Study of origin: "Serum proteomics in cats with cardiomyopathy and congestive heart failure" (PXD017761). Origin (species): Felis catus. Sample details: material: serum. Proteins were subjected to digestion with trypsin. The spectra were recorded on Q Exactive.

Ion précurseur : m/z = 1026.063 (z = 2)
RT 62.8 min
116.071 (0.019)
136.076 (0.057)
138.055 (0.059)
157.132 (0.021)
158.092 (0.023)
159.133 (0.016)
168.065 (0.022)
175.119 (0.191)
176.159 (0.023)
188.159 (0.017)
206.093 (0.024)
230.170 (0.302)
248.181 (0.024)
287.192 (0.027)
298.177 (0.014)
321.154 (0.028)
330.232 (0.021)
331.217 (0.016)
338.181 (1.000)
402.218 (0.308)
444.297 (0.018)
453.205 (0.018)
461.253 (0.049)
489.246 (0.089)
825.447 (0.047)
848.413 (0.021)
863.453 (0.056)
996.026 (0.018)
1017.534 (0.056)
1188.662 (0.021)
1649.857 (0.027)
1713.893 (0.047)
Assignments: 136.076 [imm. Y]; 158.092 [y1-17]; 175.119 [y1]; 230.170 [intact tag]; 287.192 [b1]; 298.177 [internal PIS]; 321.154 [y2-17]; 338.181 [y2]; 402.218 [b2]; 453.205 [y3]; 461.253 [a3]; 489.246 [b3]; 825.447 [y13(2+)]; 863.453 [y7]; 1017.534 [precursor-17(2+)]; 1188.662 [b8]
First choice: [TMT6plex]-GDSPASSK[TMT6plex]PISIDYR [0.99]
Mods: a TMT 6/10/11-plex tag on the N-terminus and a TMT 6/10/11-plex tag on K8
Molecular formula: C84[13C]8H149N21[15N]2O29
Calculated monoisotopic mass: 2050.1101 Da
Share of listed intensity explained: 85%
Backbone bonds with an ion: 7 of 14